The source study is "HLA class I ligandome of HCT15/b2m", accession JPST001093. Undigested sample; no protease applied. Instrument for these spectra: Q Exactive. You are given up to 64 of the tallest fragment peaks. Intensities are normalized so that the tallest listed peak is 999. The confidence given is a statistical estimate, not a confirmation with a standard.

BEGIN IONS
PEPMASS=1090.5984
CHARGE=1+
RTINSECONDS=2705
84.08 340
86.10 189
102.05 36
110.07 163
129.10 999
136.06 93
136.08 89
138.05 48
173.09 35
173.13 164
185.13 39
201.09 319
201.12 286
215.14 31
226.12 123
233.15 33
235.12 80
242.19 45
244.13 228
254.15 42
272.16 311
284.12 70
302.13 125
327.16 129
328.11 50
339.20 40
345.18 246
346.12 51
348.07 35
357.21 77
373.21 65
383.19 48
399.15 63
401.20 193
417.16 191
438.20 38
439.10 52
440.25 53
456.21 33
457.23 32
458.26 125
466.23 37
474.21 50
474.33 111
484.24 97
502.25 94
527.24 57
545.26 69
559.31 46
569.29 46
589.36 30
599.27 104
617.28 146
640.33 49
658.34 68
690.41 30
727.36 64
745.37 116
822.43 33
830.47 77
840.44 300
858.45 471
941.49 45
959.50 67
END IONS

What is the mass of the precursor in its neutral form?
Applying (m/z − 1.00728) × 1 yields 1089.591 Da.

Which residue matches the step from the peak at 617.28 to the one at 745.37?
They sit 128.09 apart, and that matches lysine (K) (residue mass 128.09).

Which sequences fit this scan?
SLAETDKITL - 99%

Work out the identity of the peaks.
Imm-K-NH3 at 84.08; Imm-L/I at 86.10; Imm-E at 102.05; a2 at 173.13; b2 at 201.12; y2-H2O at 215.14; y2 at 233.15; b3 at 272.16; internal AET-H2O at 284.12; internal AET at 302.13; internal TDK-H2O at 327.16; internal TDK at 345.18; internal DKI at 357.21; a4 at 373.21; b4 at 401.20; internal AETD at 417.16; internal TDKI at 458.26; y4 at 474.33; b5-H2O at 484.24; b5 at 502.25; y5 at 589.36; b6-H2O at 599.27; b6 at 617.28; y6 at 690.41; b7-H2O at 727.36; b7 at 745.37; a8 at 830.47; b8-H2O at 840.44; b8 at 858.45; b9-H2O at 941.49; b9 at 959.50

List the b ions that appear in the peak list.
b2, b3, b4, b5, b6, b7, b8 and b9.

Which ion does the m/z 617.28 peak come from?
m/z 617.28 is due to b6, that is, the first 6 residues (SLAETD), charge 1+.